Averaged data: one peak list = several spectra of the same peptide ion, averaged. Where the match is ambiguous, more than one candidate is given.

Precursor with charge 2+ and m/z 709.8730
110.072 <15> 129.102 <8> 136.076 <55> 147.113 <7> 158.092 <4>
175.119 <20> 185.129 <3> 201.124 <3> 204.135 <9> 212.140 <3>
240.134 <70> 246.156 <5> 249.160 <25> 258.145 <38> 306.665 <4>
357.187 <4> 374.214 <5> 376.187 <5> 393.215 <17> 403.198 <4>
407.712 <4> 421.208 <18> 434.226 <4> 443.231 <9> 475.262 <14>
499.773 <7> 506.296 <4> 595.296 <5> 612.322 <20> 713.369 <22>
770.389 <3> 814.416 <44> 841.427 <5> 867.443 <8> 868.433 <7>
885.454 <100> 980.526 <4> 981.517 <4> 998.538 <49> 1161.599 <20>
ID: GSLYIATTHTQAR
Posterior probability: 99%
Mods: none
Formula: C61H99N19O20
Monoisotopic mass: 1417.7314 Da
Matched intensity: 89%
Bond coverage: 10 of 12
Protein: HTH-type transcriptional regulator CysB (cysB, P0A9F3)
Order not shown by the fragments: G1-L3
Annotation:
* 885.45 = y8
* 240.13 = b3-H2O
* 136.08 = Imm-Y
* 998.54 = y9
* 814.42 = y7
* 258.15 = b3
* 713.37 = y6
* 612.32 = y5
* 175.12 = y1
* 1161.60 = y10
* 421.21 = b4
* 393.22 = a4
* 110.07 = Imm-H
* 475.26 = y4
* 443.23 = y8++
* 867.44 = y8-H2O
* 868.43 = y8-NH3
* 499.77 = y9++
* 374.21 = y3
* 595.30 = y5-NH3
* 246.16 = y2
* 403.20 = b4-H2O
* 357.19 = y6++
* 981.52 = y9-NH3
* 158.09 = y1-NH3
* 407.71 = y7++
* 980.53 = y9-H2O
* 434.23 = y8-H2O++
* 201.12 = int SL
* 185.13 = int IA

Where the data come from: Origin (species): Escherichia coli. Fragmented using HCD.